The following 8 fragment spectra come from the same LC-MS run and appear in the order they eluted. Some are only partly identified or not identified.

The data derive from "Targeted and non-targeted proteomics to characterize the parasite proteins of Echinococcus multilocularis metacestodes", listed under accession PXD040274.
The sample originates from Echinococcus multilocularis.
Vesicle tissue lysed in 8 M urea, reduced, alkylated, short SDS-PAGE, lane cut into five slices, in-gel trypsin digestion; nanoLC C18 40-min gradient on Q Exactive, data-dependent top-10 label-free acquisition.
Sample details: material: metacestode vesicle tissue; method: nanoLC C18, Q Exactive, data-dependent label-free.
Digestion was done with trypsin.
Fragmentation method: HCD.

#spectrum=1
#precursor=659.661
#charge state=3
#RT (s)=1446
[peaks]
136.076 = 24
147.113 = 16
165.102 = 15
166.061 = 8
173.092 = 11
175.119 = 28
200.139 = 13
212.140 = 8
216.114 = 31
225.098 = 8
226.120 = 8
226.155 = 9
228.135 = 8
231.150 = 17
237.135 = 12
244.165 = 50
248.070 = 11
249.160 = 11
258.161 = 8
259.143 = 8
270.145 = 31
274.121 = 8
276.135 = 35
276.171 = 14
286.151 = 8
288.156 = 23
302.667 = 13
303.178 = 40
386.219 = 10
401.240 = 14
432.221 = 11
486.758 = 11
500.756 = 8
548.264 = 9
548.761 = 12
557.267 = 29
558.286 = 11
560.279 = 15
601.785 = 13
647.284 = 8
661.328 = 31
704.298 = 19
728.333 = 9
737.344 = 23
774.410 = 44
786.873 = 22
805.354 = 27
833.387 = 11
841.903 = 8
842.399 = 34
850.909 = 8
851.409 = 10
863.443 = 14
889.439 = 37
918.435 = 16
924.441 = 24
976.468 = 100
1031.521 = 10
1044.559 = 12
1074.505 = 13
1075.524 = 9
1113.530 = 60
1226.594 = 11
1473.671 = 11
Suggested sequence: KFQVSC[+57.0215]IHSDLTQEQR selected as M+1
Assignment confidence: confident, 99%
Lower-ranked matches: none
PTMs: carbamidomethylation on C6 | Order not shown by the fragments: S5-I7
Assignments:
175.119,y1
200.139,int(QV-28)
225.098,int(HS)
228.135,int(QV)
248.070,int(SC[+57.0215])
258.161,b2-18
259.143,b2-17
274.121,int(C[+57.0215]I)
276.135,int(FQ)
276.171,b2
286.151,y2-17
303.178,y2
386.219,b3-18
432.221,y3
500.756,b8^2
548.264,y9-18^2
548.761,y9-17^2
557.267,y9^2
560.279,y4
601.785,b10^2
661.328,y5
728.333,y12-18^2
737.344,y12^2
774.410,y6
786.873,y13^2
841.903,y14-18^2
842.399,y14-17^2
850.909,y14^2
851.409,y14^2 isotope
863.443,b7
889.439,y7
924.441,y15^2
976.468,y8
1113.530,y9
1473.671,y12

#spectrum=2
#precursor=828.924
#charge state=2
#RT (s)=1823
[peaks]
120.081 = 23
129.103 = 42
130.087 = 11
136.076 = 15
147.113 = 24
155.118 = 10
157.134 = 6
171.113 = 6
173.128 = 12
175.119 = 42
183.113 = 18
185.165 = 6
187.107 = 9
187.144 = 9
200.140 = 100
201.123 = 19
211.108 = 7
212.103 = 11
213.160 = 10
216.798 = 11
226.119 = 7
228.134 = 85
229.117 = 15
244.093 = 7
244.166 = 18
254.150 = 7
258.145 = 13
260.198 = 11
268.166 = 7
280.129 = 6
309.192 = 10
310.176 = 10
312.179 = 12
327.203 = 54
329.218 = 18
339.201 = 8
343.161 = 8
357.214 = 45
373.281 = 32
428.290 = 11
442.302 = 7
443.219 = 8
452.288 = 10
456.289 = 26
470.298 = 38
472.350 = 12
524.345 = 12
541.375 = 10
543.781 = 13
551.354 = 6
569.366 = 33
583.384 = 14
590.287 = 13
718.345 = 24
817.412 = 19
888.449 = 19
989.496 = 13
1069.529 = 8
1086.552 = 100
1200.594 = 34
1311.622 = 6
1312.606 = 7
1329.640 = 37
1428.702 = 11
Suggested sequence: NLVENPTAVQFMHR selected as M+1
Assignment confidence: confident, 99%
Lower-ranked matches: none
PTMs: none | Order not shown by the fragments: N1-L2
Assignments:
120.081,immonium F
171.113,int(AV)
175.119,y1
185.165,int(LV-28)
200.140,a2
201.123,int(VE-28)
211.108,b2-17
212.103,int(NP)
213.160,int(LV)
228.134,b2
229.117,int(VE)
244.093,int(EN)
309.192,b3-18
310.176,b3-17
312.179,y2
327.203,b3
343.161,int(VEN)
443.219,y3
543.781,y9^2
590.287,y4
718.345,y5
817.412,y6
888.449,y7
989.496,y8
1069.529,y9-17
1086.552,y9
1200.594,y10
1311.622,y11-18
1312.606,y11-17
1329.640,y11
1428.702,y12

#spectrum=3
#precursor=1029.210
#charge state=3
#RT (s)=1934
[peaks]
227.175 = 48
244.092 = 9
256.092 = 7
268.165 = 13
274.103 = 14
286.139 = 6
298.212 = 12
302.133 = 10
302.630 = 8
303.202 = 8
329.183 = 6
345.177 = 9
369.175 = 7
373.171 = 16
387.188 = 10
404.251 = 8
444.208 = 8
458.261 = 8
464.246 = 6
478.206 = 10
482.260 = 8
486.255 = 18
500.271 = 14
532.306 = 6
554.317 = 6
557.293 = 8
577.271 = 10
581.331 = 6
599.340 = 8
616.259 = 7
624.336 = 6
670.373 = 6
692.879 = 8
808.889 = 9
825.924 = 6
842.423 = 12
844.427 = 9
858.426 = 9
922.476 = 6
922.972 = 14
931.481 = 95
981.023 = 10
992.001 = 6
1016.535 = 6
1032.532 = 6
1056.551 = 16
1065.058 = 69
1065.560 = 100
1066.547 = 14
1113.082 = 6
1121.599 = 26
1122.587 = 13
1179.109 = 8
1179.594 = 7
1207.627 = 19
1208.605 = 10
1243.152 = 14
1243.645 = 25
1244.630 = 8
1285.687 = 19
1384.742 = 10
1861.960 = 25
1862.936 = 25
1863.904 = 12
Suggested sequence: LLASDVAGDLPAVPNHEVPRPSASSAGATGVK selected as M+2
Assignment confidence: confident, 99%
Lower-ranked matches: none
PTMs: none | Order not shown by the fragments: S4-D5, P14-N15, H16-E17, P19-R20, P21-A26, G27-A28, G30-K32
Assignments:
227.175,b2
244.092,int(AGD)
256.092,int(ASD-18)
268.165,int(PAV)
274.103,int(ASD)
286.139,int(DVA)
298.212,b3
302.133,int(SDV)
303.202,y3
329.183,int(ATGV)
373.171,int(ASDV)
387.188,int(LASD)
404.251,y4
458.261,y5-17
478.206,int(PNHE)
482.260,b5-18
500.271,b5
532.306,y6
577.271,int(PNHEV)
581.331,b6-18
599.340,b6
670.373,b7
692.879,y15^2
825.924,y17^2
842.423,b9
922.476,y19-18^2
922.972,y19-17^2
931.481,y19^2
981.023,y20^2
1016.535,y21^2
1032.532,y12
1056.551,y22-17^2
1065.058,y22^2
1065.560,y22^2 isotope
1066.547,b21-17^2
1113.082,y23-17^2
1121.599,y23^2
1179.109,y24^2
1207.627,y25^2
1243.152,y26^2
1243.645,y26^2 isotope
1285.687,y14
1384.742,y15
1861.960,y19

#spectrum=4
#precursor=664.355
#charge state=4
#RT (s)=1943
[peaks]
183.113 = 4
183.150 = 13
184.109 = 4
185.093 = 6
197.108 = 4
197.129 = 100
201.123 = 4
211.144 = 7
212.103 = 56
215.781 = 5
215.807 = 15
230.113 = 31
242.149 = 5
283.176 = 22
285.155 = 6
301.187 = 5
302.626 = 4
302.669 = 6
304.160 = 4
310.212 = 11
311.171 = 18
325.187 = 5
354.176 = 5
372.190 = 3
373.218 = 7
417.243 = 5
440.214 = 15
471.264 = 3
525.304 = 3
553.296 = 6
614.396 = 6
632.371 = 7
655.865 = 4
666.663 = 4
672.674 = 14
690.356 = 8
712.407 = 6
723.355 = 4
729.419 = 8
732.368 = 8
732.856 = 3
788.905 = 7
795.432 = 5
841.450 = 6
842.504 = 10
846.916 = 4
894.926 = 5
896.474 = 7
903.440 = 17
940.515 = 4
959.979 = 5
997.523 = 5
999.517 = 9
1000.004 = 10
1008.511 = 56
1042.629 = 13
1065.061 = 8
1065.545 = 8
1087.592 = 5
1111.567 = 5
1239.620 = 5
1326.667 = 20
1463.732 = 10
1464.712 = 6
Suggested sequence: GATVPVIPINDLHSQNTTYSKLER selected as M+1
Assignment confidence: confident, 99%
Lower-ranked matches: none
PTMs: none | Order not shown by the fragments: G1-T3, V4-V6, N10-D11, S20-K21, E23-R24
Assignments:
183.113,int(TV-18)
183.150,int(IP-28)
197.129,int(VP)
201.123,int(TV)
211.144,int(IP)
212.103,b3-18
230.113,b3
304.160,y2
310.212,int(PVI)
311.171,b4-18
325.187,int(PIN)
417.243,y3
440.214,int(PIND)
525.304,b6
553.296,int(PINDL)
632.371,y5
655.865,b13-17^2
672.674,y17^3
690.356,int(PINDLH)
723.355,y12-18^2
732.368,y12^2
788.905,y13^2
795.432,y6
894.926,y15-17^2
896.474,y7
903.440,y15^2
959.979,y16^2
997.523,y8
999.517,y17-18^2
1000.004,y17-17^2
1008.511,y17^2
1065.061,y18^2
1111.567,y9
1239.620,y10
1326.667,y11
1463.732,y12

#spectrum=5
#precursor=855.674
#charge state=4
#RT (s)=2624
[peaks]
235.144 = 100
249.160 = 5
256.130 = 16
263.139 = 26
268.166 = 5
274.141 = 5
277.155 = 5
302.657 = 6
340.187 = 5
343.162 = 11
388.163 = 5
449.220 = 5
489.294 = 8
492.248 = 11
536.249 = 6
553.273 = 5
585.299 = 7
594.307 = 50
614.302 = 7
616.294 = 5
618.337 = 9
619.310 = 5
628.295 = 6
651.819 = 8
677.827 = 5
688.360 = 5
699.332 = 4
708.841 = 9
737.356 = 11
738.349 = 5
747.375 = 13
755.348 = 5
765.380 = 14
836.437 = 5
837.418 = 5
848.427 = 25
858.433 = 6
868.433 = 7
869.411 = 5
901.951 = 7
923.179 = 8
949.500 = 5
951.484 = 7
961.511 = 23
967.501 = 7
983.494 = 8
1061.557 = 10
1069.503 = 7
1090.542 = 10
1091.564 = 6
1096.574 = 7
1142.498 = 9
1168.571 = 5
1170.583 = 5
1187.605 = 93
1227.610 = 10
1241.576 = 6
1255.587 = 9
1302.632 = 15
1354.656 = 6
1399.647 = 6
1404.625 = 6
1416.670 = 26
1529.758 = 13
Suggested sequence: YVWSNPVNHGSYIVSSVLNDPELTEEWKR selected as M+1
Assignment confidence: confident, 98%
Lower-ranked matches: none
PTMs: none | Order not shown by the fragments: Y1-V2, N5-S11, S16-V17, P21-E22, W27-R29
Assignments:
235.144,a2
249.160,int(YI-28)
256.130,int(VSS-18)
263.139,b2
274.141,int(VSS)
277.155,int(YI)
340.187,int(PEL)
343.162,int(LND)
388.163,int(WSN)
449.220,b3
489.294,y3
536.249,b4
585.299,y9-18^2
594.307,y9^2
618.337,y4
651.819,y10^2
708.841,y11^2
747.375,y5
765.380,y12^2
848.427,y6
858.433,y14^2
901.951,y15^2
951.484,y16^2
961.511,y7
1170.583,y9-17
1187.605,y9
1241.576,b11
1302.632,y10
1399.647,y11-17
1404.625,b12
1416.670,y11
1529.758,y12

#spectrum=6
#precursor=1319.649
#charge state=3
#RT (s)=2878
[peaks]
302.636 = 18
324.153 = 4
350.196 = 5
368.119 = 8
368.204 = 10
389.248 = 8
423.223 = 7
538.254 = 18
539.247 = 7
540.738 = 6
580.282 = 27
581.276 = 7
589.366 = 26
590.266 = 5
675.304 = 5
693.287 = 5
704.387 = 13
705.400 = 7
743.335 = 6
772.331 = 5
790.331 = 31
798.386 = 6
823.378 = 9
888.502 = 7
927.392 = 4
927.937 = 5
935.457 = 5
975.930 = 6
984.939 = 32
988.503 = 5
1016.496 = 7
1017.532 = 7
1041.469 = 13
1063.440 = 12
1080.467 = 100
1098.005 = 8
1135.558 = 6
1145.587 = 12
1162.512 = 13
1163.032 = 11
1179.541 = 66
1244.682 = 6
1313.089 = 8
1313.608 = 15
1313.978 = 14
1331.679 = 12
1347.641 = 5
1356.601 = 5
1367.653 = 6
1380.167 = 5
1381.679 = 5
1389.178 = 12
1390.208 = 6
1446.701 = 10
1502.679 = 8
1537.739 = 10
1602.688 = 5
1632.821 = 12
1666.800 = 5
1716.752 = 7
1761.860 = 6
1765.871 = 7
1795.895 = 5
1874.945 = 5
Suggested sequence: NPRPDNEAADVPPEVDHDILESVDSVQEAIDSLNKK selected as M+1
Assignment confidence: probable, 90%
Lower-ranked matches: none
PTMs: none | Order not shown by the fragments: N1-R3, P4-D5, N6-E7, A8-D10, P12-E14, V15-D16, H17-D18, S22-V23, A29-I30, S32-L33, N34-K36
Assignments:
324.153,int(PPE)
350.196,b3-18
368.119,int(DHD)
368.204,b3
389.248,y3
540.738,b10^2
580.282,b5
581.276,b11-18^2
589.366,y5
590.266,b11^2
675.304,int(PPEVDH)
704.387,y6
743.335,b14-17^2
823.378,b7
888.502,y8
975.930,b18-18^2
984.939,b18^2
1017.532,y9
1041.469,b19^2
1063.440,b10-17
1080.467,b10
1098.005,b20^2
1145.587,y10
1162.512,b11-17
1179.541,b11
1244.682,y11
1313.089,b24^2
1313.608,precursor-17^3
1331.679,y24-18^2
1347.641,b25-18^2
1356.601,b25^2
1380.167,y25-18^2
1389.178,y25^2
1446.701,y13
1502.679,b14
1632.821,y15
1716.752,b16
1761.860,y16
1874.945,y17

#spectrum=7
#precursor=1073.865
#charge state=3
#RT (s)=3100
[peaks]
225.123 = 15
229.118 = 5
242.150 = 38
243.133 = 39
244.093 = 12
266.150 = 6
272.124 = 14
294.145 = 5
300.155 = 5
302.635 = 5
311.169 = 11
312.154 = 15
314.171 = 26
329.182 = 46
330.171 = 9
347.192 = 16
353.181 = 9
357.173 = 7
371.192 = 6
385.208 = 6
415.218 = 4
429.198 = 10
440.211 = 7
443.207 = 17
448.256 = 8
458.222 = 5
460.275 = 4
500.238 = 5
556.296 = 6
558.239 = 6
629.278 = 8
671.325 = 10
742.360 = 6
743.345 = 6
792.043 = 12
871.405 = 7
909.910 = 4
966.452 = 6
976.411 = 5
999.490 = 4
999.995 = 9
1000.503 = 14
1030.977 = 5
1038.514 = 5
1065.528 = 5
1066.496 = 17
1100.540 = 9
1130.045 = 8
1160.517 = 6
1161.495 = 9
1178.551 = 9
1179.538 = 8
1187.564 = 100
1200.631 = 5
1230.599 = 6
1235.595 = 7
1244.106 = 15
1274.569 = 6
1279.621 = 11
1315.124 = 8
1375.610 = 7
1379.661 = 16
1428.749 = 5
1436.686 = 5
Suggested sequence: LEAELDAEKTLNASLREDMEDIAAELQSI selected as M+2
Assignment confidence: confident, 99%
Lower-ranked matches: none
PTMs: none | Order not shown by the fragments: L1-E2, L11-D18, Q27-I29
Assignments:
225.123,b2-18
229.118,int(LD)
242.150,int(LQ)
243.133,b2
272.124,int(AAE)
300.155,int(LDA)
314.171,b3
329.182,y3-18
330.171,y3-17
347.192,y3
353.181,int(ELQ-18)
371.192,int(ELQ)
385.208,int(IAAE)
415.218,a4
429.198,int(AELD)
443.207,b4
458.222,int(ELQS)
460.275,y4
556.296,b5
671.325,b6
742.360,b7
871.405,b8
999.490,b9
999.995,b18^2
1000.503,b18^2 isotope
1065.528,b19^2
1100.540,b10
1130.045,b20^2
1178.551,b21-18^2
1187.564,b21^2
1235.595,b22-17^2
1244.106,b22^2
1279.621,b23^2
1315.124,b24^2
1379.661,b25^2

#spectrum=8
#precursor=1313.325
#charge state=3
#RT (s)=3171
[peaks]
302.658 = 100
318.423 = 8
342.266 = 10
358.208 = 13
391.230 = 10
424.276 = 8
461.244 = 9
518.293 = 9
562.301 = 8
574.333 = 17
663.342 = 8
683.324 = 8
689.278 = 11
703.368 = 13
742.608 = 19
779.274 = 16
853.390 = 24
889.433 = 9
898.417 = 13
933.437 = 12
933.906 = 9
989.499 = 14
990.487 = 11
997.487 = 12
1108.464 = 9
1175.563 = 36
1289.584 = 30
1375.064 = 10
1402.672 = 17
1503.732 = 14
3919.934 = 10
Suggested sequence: DEAGDFGSPTLNSFLTAAALLEVLTLNGETNAELTNAR selected as M+2
Assignment confidence: possible, 55%
Lower-ranked matches: none
Assignments:
461.244,y4
574.333,y5
703.368,y6
779.274,b8
989.499,y9
1175.563,y11
1289.584,y12
1402.672,y13
1503.732,y14